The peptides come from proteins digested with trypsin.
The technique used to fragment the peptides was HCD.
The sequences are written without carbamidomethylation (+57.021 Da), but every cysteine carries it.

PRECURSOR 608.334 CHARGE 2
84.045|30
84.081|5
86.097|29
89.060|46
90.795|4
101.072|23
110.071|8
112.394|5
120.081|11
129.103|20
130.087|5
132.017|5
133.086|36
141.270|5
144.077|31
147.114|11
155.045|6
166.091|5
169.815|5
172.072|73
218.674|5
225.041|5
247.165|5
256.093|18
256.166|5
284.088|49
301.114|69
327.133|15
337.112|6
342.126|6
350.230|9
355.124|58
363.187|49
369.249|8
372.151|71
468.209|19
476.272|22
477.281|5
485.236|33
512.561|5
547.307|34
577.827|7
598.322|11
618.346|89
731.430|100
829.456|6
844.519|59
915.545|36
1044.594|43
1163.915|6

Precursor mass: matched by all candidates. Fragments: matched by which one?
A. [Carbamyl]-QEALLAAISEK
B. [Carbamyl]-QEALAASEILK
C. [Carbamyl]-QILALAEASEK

A; [Carbamyl]-QEALLAAISEK.

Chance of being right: 99%
Interpreted peaks: imm. E-H2O at 84.045 | imm. K-NH3 at 84.081 | imm. L/I at 86.097 | imm. Q at 101.072 | y(1)-H2O at 129.103 | y(1)-NH3 at 130.087 | a(1) at 144.077 | y(1) at 147.114 | b(1) at 172.072 | int LAA at 256.166 | b(2)-NH3 at 284.088 | b(2) at 301.114 | b(3)-NH3 at 355.124 | y(3) at 363.187 | int ALLA at 369.249 | b(3) at 372.151 | b(4)-NH3 at 468.209 | y(4) at 476.272 | b(4) at 485.236 | y(5) at 547.307 | b(5) at 598.322 | y(6) at 618.346 | y(7) at 731.430 | y(8) at 844.519 | y(9) at 915.545 | y(10) at 1044.594